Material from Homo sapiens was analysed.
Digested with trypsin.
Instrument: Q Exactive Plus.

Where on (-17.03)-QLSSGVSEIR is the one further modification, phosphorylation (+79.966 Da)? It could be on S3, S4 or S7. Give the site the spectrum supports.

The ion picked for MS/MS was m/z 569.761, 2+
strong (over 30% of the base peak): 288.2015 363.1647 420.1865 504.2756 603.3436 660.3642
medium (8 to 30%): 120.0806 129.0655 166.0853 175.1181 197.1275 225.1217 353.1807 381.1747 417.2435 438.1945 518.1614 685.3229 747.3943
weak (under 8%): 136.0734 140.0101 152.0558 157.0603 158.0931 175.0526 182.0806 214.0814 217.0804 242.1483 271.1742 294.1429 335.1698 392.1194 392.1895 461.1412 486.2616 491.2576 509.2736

Agreement with b3 at 392.1194 and y7 at 747.3943 is found for S3 but not for S4. Ion(s) y4 at 504.2756, y5 at 603.3436 and y6 at 660.3642: match for S3, no match for S7. With the modification at S3, the peptide reads (-17.03)-QLS(+79.97)SGVSEIR.

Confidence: 0.99
Assignments: 175.12 y1 +R; 288.20 y2 +I; 417.24 y3 +E; 504.28 y4 +S; 603.34 y5 +V; 660.36 y6 +G; 747.39 y7 +S; 225.12 b2 +(-17.03)-QL; 392.12 b3 +S(+79.97); 158.09 y1-NH3; 271.17 y2-NH3; 486.26 y4-H2O; 294.14 b3-H3PO4; 381.17 b4-H3PO4; 461.14 b4-H2O; 438.19 b5-H3PO4; 518.16 b5-H2O; 197.13 a2; 217.08 internal SE